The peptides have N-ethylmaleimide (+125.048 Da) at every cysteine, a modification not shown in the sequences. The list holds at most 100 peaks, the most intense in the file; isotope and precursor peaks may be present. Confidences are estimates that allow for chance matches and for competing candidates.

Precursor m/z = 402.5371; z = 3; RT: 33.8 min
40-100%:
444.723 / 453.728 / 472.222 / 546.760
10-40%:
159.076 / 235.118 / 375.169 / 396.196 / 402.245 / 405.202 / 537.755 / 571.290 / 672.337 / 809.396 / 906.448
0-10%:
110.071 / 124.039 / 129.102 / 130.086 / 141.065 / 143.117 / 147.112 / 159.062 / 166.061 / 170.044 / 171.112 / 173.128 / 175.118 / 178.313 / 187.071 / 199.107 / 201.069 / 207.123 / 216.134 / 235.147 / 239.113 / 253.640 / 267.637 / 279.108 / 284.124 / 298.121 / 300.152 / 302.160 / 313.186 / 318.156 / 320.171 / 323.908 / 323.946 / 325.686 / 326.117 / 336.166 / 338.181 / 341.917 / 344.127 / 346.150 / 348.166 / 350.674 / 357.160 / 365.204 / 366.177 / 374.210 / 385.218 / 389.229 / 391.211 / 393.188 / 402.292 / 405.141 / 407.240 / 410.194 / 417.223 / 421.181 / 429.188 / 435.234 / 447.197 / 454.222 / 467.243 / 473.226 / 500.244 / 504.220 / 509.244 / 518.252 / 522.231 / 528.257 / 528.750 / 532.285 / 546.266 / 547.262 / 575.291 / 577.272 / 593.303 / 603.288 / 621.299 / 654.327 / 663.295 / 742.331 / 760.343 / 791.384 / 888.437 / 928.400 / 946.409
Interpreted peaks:
110.07 → imm. H
129.10 → y1-18
130.09 → y1-17
143.12 → a2
147.11 → y1
159.08 → internal GE-28
171.11 → b2
187.07 → internal GE
207.12 → internal PH-28
235.12 → internal PH
239.11 → internal HT
267.64 → b5^2+
284.12 → internal GEP
298.12 → internal PC-28
300.15 → b3
318.16 → internal PHT-18
320.17 → internal HTV-18
326.12 → internal PC
336.17 → internal PHT
338.18 → internal HTV
357.16 → y2-18
375.17 → y2
396.20 → y6-18^2+
405.20 → y6^2+
421.18 → internal GEPH
435.23 → internal PHTV
444.72 → y7-18^2+
453.73 → y7^2+
472.22 → y3
473.23 → y3 13C
509.24 → y8-18^2+
518.25 → y8^2+
532.29 → internal PHTVP
537.76 → y9-18^2+
546.76 → y9^2+
547.26 → y9^2+ 13C
571.29 → y4
654.33 → y5-18
672.34 → y5
760.34 → internal PHTVPC
791.38 → y6-18
809.40 → y6
888.44 → y7-18
906.45 → y7
Proposed sequence: LGEPHTVPCK
Confidence: 99%
Alternative assignments: none found
PTMs: only the fixed ones; Molecular formula: C53H84N14O16S; Matched intensity: 76%; Source protein: Small ribosomal subunit protein uS5 (FGENESH: predicted gene_3.548, A0A061AXW8); Protein positions: 151-160; Organism: Rhodotorula toruloides; Measured neutral mass: 1204.589 Da; Order not shown by the fragments: none

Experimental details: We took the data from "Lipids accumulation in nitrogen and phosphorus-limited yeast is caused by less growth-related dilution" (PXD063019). Species in the dataset: Yarrowia lipolytica and Rhodotorula toruloides. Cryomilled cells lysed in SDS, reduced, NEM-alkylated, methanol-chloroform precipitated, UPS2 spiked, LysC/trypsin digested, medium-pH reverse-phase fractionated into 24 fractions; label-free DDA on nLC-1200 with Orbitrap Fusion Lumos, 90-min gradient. Sample conditions: strain: IFO0880; material: cells; method: label-free data-dependent acquisition, Orbitrap Fusion Lumos. Proteolytic enzyme: trypsin. MS2 fragmentation method: HCD.